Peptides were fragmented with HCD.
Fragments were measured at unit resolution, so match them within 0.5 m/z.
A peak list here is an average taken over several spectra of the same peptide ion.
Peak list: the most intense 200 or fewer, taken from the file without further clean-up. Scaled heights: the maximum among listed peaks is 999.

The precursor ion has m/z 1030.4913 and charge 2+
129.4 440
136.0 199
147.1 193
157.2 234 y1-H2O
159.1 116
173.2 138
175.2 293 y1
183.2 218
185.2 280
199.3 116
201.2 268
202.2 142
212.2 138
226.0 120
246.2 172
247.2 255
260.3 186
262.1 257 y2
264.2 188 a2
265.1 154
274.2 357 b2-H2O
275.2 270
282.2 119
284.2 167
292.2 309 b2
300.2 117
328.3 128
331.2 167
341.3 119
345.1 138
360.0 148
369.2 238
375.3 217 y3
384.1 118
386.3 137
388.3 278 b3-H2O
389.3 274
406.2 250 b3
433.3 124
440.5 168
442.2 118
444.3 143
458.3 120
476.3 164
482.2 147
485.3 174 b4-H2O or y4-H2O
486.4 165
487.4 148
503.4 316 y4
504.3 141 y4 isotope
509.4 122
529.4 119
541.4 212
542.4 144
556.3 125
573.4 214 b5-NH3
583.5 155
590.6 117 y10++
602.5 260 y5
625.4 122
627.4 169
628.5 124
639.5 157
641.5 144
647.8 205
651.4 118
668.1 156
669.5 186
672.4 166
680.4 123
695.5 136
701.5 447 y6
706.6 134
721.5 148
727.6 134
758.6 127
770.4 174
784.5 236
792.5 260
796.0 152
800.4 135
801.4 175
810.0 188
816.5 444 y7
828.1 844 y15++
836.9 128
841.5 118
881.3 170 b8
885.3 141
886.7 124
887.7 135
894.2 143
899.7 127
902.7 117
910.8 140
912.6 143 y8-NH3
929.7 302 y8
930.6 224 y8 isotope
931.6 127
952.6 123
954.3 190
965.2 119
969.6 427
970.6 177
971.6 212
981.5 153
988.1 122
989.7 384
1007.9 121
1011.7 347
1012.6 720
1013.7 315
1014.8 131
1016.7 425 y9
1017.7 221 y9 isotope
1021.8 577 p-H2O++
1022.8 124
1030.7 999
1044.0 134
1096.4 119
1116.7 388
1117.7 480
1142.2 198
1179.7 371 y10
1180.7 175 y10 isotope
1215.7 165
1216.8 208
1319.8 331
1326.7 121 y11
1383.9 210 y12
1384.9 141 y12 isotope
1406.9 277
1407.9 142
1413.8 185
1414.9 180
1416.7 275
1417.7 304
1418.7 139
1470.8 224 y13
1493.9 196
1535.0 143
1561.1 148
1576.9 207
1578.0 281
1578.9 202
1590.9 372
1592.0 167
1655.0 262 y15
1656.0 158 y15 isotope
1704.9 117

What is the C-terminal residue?
That is arginine (R).

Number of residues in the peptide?
Length: 18 residues.

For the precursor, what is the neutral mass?
2058.968 Da; that is (m/z − 1.00728) times 2.

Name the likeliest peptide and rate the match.
QYNPSSGM(+15.99)YSLDVVQISR (0.99)

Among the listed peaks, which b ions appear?
b2, b3 and b8.

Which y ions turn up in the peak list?
y1, y2, y3, y4, y5, y6, y7, y8, y9, y10, y11, y12, y13 and y15.

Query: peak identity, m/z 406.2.
The peak at m/z 406.2 comes from b3, that is, the first 3 residues (QYN), charge 1+.